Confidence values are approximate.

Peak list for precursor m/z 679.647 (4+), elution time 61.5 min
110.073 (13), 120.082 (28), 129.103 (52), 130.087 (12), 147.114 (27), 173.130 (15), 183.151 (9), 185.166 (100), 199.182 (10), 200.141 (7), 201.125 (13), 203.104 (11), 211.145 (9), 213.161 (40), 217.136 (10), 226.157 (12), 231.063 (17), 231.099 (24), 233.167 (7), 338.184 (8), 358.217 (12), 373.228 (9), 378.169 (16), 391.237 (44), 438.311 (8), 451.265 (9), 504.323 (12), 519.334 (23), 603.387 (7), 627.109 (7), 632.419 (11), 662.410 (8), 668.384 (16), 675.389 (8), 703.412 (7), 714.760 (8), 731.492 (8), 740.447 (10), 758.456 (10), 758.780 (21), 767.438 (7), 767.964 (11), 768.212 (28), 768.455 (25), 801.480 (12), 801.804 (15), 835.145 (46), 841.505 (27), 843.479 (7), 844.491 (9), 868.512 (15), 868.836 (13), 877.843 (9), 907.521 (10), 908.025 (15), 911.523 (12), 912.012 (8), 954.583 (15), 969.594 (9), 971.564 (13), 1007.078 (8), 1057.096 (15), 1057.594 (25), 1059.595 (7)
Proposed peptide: LVTEFLAKKFDLDQLITHVLPFK, probability 0.99
Mods: none
Molecular formula: C131H207N29O33
Calculated monoisotopic mass: 2714.5411 Da
Intensity explained: 66%
From protein: All-trans-retinol dehydrogenase [NAD(+)] ADH7 (ADH7, P40394)
Organism: Homo sapiens
Observed mass: 2714.559 Da
Stretches of unproven order: L1-V2, T3-E4, F5-L6, F10-L15, P21-F22
Ion assignments: y1 = 147.114; y3 = 391.237; y4 = 504.323; y5 = 603.387; y6 = 740.447; y7 = 841.505; y8 = 954.583; y14^2+ = 843.479; y15^2+ = 907.521; y16^2+ = 971.564; y17^2+ = 1007.078; y19^3+ = 758.456; y21^3+ = 835.145; b2 = 213.161; b6 = 703.412; b18^2+ = 1057.096; y1-H2O = 129.103; y1-NH3 = 130.087; y3-H2O = 373.228; a2 = 185.166; parent-NH3^4+ = 675.389; int(VT-CO) = 173.130; int(LP-CO) = 183.151; int(AK) = 200.141; int(VT) = 201.125; int(TE-CO) = 203.104; int(LP) = 211.145; int(TE) = 231.099; int(THV) = 338.184; int(LPF) = 358.217; int(TEF) = 378.169; Imm-H = 110.073; Imm-F = 120.082; y15^2+ iso1 = 908.025; b18^2+ iso1 = 1057.594

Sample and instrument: The sample was prepared from Homo sapiens. Proteolysis was carried out with trypsin. The data were collected using HCD fragmentation.